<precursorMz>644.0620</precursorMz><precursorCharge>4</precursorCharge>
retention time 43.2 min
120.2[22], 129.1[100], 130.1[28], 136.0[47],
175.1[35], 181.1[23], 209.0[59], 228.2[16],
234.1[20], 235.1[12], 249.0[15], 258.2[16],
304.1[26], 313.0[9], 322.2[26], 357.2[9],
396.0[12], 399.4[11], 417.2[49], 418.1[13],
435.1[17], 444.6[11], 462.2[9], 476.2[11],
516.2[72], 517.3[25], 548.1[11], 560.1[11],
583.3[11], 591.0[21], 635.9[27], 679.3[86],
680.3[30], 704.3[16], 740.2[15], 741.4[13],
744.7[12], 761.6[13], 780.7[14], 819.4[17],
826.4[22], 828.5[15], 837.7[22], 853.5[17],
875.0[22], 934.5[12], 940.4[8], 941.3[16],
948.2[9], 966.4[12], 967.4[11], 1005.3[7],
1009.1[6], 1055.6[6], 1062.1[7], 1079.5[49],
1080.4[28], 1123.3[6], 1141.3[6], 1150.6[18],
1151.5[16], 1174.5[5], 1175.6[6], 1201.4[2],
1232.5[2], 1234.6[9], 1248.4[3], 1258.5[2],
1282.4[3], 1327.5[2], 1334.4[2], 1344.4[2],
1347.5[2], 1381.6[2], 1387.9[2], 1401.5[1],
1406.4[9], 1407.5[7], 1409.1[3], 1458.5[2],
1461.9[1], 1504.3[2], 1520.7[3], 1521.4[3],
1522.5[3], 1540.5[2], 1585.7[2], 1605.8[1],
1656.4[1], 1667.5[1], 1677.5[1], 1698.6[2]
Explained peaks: 175.1 (y(1)) | 304.1 (y(2)) | 417.2 (y(3)) | 209.0 (y(3) 2+) | 516.2 (y(4)) | 679.3 (y(5)) | 826.4 (y(6)) | 940.4 (y(7)) | 1055.6 (y(8)) | 228.2 (b(2)) | 1174.5 (b(10)) | 583.3 (b(16) 3+) | 948.2 (b(17) 2+) | 1079.5 (b(19) 2+) | 1381.6 (y(12)-H2O) | 435.1 (b(4)-H2O) | 136.0 (immonium Y) | 418.1 (y(3) isotope) | 517.3 (y(4) isotope) | 680.3 (y(5) isotope)
Proposed peptides:
1. VKPQEHVIDQGDDGDNFYVIER (confidence 99%)
PTMs: none | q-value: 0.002 | Observed mass: 2572.219 Da

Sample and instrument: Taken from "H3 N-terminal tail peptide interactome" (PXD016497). In terms of species, the sample is from Xenopus laevis. Recorded for this sample: material: egg extract; extract: biotinylated H3.3 N-terminal tail peptide pull-down, streptavidin beads. Digested with trypsin. Mass spectrometer Orbitrap Fusion, fragmentation HCD. Fragment tolerance: 0.5 m/z.